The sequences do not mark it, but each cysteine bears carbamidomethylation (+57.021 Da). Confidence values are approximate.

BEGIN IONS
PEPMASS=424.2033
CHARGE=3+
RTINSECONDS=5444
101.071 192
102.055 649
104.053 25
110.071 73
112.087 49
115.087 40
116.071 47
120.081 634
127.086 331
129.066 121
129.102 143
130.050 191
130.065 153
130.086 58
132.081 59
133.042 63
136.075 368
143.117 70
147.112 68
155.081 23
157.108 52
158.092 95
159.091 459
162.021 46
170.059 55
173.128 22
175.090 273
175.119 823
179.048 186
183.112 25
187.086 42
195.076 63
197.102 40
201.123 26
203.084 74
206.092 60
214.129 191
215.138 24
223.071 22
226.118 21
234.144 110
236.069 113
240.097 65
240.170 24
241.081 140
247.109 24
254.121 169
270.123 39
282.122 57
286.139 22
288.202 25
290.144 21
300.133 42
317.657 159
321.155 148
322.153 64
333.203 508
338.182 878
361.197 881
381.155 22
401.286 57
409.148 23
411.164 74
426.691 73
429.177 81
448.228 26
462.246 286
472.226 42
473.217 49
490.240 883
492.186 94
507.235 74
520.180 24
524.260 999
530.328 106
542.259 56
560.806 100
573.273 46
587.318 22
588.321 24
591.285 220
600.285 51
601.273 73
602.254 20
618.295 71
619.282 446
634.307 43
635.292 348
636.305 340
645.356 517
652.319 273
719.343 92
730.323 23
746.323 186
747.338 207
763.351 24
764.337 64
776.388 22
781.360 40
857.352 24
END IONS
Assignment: RGFEEQWYR [very strong]
Monoisotopic mass: 1269.5891 Da
Bonds covered: 7 of 8
From protein: Beta-glucuronidase (GUSB, P08236)
Observed mass: 1269.588 Da
Assignments: 524.260 (y3), 490.240 (b4), 361.197 (b3), 338.182 (y2), 175.119 (y1), 102.055 (immonium E), 120.081 (immonium F), 333.203 (a3), 159.091 (immonium W), 619.282 (b5), 136.075 (immonium Y), 635.292 (y4-NH3), 462.246 (a4), 652.319 (y4), 591.285 (a5), 747.338 (b6), 101.071 (immonium Q), 214.129 (b2), 254.121 (y3-NH3^2+), 321.155 (y2-NH3), 158.092 (y1-NH3), 719.343 (a6), 507.235 (y3-NH3), 601.273 (b5-H2O), 764.337 (y5-NH3), 157.108 (y1-H2O), 473.217 (b4-NH3), 112.087 (immonium R-NH3), 634.307 (y4-H2O), 472.226 (b4-H2O), 197.102 (b2-NH3), 781.360 (y5), 763.351 (y5-H2O), 602.254 (b5-NH3)

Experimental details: The sample was prepared from Homo sapiens. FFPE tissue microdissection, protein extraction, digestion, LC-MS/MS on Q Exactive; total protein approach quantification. Conditions of this sample: material: colorectal tissue, microdissected cells (FFPE); clinical group: normal mucosa. For digestion, trypsin was used. Fragmentation method: HCD.